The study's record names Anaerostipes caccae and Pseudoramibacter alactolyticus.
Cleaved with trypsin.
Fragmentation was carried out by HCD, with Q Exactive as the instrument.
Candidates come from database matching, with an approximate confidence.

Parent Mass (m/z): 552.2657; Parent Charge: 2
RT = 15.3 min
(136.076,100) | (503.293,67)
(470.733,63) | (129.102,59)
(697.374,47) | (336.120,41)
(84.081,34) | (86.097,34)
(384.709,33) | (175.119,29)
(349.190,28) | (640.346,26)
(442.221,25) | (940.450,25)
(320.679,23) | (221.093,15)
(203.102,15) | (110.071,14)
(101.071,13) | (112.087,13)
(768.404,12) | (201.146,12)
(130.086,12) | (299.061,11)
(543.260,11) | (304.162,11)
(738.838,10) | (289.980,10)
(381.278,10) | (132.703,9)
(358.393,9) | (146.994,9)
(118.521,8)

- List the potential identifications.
  YGDAGHGGITR [confident, 99%]

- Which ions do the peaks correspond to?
  136.08 (Y immonium); 503.29 (y5); 470.73 (y10²⁺); 697.37 (y7); 336.12 (b3); 86.10 (L/I immonium); 384.71 (y8²⁺); 175.12 (y1); 349.19 (y7²⁺); 640.35 (y6); 442.22 (y9²⁺); 940.45 (y10); 320.68 (y6²⁺); 221.09 (b2); 110.07 (H immonium); 112.09 (R-NH3 immonium); 768.40 (y8); 543.26 (precursor-H2O²⁺)

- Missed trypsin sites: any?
  No site was missed.